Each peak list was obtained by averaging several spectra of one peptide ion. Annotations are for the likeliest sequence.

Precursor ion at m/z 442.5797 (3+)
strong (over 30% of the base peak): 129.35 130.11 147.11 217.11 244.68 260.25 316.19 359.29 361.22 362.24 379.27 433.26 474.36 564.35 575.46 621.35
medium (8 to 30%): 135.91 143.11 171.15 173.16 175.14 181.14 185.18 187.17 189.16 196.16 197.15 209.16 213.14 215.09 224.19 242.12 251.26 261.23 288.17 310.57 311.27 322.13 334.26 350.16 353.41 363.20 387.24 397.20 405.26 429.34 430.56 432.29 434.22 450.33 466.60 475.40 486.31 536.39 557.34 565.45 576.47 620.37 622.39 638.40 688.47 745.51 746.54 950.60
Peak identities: 147.11 y1, 260.25 y2, 359.29 y3, 474.36 y4, 575.46 y5, 688.47 y6, 745.51 y7, 242.12 b2, 379.27 b3, 450.33 b4, 638.40 b6, 557.34 y5-H2O, 224.19 b2-H2O, 361.22 b3-H2O, 432.29 b4-H2O, 433.26 b4-NH3, 564.35 b5-NH3, 620.37 b6-H2O, 362.24 b3-NH3 or y10^3, 434.22 b4-NH3 iso1, 565.45 b5-NH3 iso1, 576.47 y5 iso1
Sequences that fit: {"QLHAMGLTDVLK": 0.99}
Modified residues: none
Elemental formula: C58H100N16O17S
Matched intensity: 48%
Cleavages seen: 10 of 11
Order taken from the database: Q1-L2

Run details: Origin (species): Zea mays. The fragments were produced by HCD. Fragment masses are of low resolution, good to about 0.5 m/z.